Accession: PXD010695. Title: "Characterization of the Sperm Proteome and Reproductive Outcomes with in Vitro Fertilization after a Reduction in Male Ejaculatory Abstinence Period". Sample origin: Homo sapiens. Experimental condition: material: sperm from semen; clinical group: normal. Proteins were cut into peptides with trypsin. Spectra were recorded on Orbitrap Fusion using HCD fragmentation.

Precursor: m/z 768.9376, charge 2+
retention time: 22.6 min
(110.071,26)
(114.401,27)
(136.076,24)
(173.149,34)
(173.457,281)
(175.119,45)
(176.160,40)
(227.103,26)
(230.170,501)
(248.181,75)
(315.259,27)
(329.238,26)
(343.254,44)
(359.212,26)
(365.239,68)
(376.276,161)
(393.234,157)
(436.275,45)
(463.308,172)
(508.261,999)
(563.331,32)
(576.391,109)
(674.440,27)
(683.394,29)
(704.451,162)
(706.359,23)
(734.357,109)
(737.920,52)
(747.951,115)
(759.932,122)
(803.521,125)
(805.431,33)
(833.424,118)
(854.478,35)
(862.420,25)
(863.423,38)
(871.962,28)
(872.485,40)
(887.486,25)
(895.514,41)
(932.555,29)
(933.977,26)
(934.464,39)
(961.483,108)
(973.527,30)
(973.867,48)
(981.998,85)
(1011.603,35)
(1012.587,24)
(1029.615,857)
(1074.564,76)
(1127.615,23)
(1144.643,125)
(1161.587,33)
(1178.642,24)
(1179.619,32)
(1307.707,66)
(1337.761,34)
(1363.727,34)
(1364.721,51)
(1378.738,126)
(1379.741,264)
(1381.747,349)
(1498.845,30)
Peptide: (tmt)-YDPEVQLSK(tmt)
Estimated confidence: 99%
Mods: a TMT 6/10/11-plex tag on the N-terminus and a TMT 6/10/11-plex tag on K9
Theoretical neutral mass: 1535.8601 Da
Intensity explained: 63%
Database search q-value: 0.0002
Organism: Homo sapiens
Order not fixed by the main ion series: none
Ion assignments:
(110.071,26) ?
(114.401,27) ?
(136.076,24) Y immonium
(173.149,34) ?
(173.457,281) ?
(175.119,45) ?
(176.160,40) ?
(227.103,26) int PE
(230.170,501) tag ion
(248.181,75) ?
(315.259,27) ?
(329.238,26) ?
(343.254,44) ?
(359.212,26) ?
(365.239,68) a1
(376.276,161) y1
(393.234,157) b1
(436.275,45) ?
(463.308,172) y2
(508.261,999) b2
(563.331,32) ?
(576.391,109) y3
(674.440,27) ?
(683.394,29) ?
(704.451,162) y4
(706.359,23) a4
(734.357,109) b4
(737.920,52) ?
(747.951,115) ?
(759.932,122) prec-H2O(2+)
(803.521,125) y5
(805.431,33) a5
(833.424,118) b5
(854.478,35) ?
(862.420,25) ?
(863.423,38) ?
(871.962,28) ?
(872.485,40) ?
(887.486,25) ?
(895.514,41) ?
(932.555,29) y6
(933.977,26) ?
(934.464,39) ?
(961.483,108) b6
(973.527,30) ?
(973.867,48) ?
(981.998,85) ?
(1011.603,35) y7-H2O
(1012.587,24) y7-NH3
(1029.615,857) y7
(1074.564,76) b7
(1127.615,23) y8-NH3
(1144.643,125) y8
(1161.587,33) ?
(1178.642,24) ?
(1179.619,32) ?
(1307.707,66) ?
(1337.761,34) ?
(1363.727,34) ?
(1364.721,51) ?
(1378.738,126) ?
(1379.741,264) ?
(1381.747,349) ?
(1498.845,30) ?